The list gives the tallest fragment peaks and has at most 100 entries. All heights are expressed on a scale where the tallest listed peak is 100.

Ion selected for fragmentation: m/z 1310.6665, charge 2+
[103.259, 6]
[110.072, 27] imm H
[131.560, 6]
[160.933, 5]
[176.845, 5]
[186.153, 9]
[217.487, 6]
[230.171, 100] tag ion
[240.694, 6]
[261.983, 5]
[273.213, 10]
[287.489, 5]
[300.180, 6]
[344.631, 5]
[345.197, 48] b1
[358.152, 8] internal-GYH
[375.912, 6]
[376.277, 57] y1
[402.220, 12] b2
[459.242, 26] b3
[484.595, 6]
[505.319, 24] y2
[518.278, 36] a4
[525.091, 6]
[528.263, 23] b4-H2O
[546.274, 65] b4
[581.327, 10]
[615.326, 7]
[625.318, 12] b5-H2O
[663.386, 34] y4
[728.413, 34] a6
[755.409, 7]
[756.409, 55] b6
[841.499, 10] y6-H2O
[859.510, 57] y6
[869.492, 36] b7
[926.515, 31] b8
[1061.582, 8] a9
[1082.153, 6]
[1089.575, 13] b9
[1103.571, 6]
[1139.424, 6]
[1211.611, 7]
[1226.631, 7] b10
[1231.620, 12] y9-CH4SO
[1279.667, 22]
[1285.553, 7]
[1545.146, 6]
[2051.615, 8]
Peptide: (tmt)-N(deam)GGSPIIGYHVEM(ox)C(cam)PVGTEK(tmt)
Conf.: 98%
Alternatives: none in contention
PTMs: a TMT 6/10/11-plex tag on the N-terminus, deamidation on N1, oxidation on M13, carbamidomethylation on C14 and a TMT 6/10/11-plex tag on K20
Mass error: +4.0 ppm
Bonds covered: 13 of 19
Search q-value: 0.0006
Protein's organism: Mus musculus
Precursor neutral mass: 2619.318 Da
Residues whose order the peaks leave open: P5-I6, V11-C14, P15-V16, G17-T18

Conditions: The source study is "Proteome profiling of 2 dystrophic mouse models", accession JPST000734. The biological source of the sample is Mus musculus. Conditions of this sample: strain: C57BL/6 background; material: tibialis anterior muscle; health: mixed: healthy and Duchenne muscular dystrophy models; time: 80 weeks of age; multiplexed genotypes: wild type, mdx, mdx52 (3 mice each); fraction: IEF fraction 53. Proteolysis was carried out with trypsin. For these measurements the instrument was Q Exactive and fragmentation was done by HCD.